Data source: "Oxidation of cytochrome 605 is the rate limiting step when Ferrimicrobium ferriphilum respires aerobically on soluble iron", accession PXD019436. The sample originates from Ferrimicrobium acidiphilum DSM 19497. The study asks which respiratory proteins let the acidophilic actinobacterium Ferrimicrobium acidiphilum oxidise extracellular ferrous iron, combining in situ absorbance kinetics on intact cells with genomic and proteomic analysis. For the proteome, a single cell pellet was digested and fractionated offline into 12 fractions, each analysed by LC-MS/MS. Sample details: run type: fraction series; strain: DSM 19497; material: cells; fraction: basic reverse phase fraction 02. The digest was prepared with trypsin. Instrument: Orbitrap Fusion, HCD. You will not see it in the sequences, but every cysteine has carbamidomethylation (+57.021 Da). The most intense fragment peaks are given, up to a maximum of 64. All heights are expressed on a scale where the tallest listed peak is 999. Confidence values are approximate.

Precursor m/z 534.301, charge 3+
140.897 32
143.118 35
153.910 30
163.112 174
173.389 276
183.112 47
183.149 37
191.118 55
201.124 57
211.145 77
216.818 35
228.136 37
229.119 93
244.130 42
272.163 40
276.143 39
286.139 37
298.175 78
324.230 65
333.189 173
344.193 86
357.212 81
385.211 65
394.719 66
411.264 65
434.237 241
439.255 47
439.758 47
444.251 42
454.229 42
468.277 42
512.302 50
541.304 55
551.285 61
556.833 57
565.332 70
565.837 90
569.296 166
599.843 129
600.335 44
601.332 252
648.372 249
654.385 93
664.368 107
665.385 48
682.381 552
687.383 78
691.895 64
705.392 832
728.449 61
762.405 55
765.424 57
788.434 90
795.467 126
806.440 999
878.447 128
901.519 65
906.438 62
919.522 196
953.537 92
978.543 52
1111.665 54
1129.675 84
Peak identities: 333.189 = y3; 434.237 = y4; 648.372 = y6; 705.392 = y7; 806.440 = y8; 919.522 = y9; 1129.675 = y11; 565.332 = y11 2+; 229.119 = b2; 286.139 = b3; 385.211 = b4; 569.296 = b6; 682.381 = b7; 795.467 = b8; 953.537 = b10; 687.383 = y7-H2O; 344.193 = y7-H2O 2+; 788.434 = y8-H2O; 394.719 = y8-H2O 2+; 901.519 = y9-H2O; 1111.665 = y11-H2O; 599.843 = y12-H2O 2+; 600.335 = y12-NH3 2+; 454.229 = b5-H2O; 551.285 = b6-H2O; 664.368 = b7-H2O; 201.124 = a2; 357.212 = a4; 541.304 = a6; 654.385 = a7; 183.149 = int. PL-CO; 211.145 = int. PL; 244.130 = int. GVS; 272.163 = int. ITG; 298.175 = int. SPL; 324.230 = int. PLI; 411.264 = int. SPLI; 565.837 = y11 2+ isotope
Peptide matches:
1) IDGVSPLITGLTTGTR - 99%
Modified residues: none | Molecular formula: C69H121N19O24 | Monoisotopic mass: 1599.8832 Da | Intensity explained: 75% | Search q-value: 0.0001 | Source protein: aminomethyltransferase (gcvT, A0A0D8FXL8) | Location: 264-279 | Order not shown by the fragments: I1-D2, L11-T12, G14-R16